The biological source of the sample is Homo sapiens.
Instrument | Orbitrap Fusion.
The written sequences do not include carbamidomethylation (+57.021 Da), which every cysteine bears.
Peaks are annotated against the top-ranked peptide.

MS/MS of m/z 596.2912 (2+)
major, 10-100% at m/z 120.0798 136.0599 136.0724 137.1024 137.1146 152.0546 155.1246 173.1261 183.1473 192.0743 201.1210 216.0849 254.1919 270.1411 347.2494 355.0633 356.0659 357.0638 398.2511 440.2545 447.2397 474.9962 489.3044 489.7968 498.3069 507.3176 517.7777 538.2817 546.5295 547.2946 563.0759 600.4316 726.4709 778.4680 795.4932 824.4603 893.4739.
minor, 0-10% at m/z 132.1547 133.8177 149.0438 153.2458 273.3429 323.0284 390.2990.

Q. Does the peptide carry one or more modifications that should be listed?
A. Yes, it bears phosphorylation on S3, phosphorylation on S5, a heavy SILAC label on K8 and a heavy SILAC label on K10.

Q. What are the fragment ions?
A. 155.1246 is y1; 254.1919 is y2; 390.2990 is y3; 600.4316 is y5; 201.1210 is b2; 137.1146 is y1-H2O; 726.4709 is y7-H3PO4; 893.4739 is y8-H3PO4; 447.2397 is y8-H3PO4^2; 270.1411 is b3-H3PO4; 173.1261 is a2; 547.2946 is precursor-H3PO4^2; 347.2494 is int(PLK[Label:13C(6)15N(2)])

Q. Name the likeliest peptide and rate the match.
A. SLS[Phospho]GS[Phospho]PLK[Label:13C(6)15N(2)]VK[Label:13C(6)15N(2)] 99%

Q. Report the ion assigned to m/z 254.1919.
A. The signal at m/z 254.1919 corresponds to y2, namely the last 2 residues (VK), charge 1+.

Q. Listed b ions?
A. b2.

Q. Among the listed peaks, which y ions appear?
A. y1, y2, y3 and y5.

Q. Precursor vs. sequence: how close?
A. The m/z should be 596.2915 in theory, so the error is -0.5 ppm.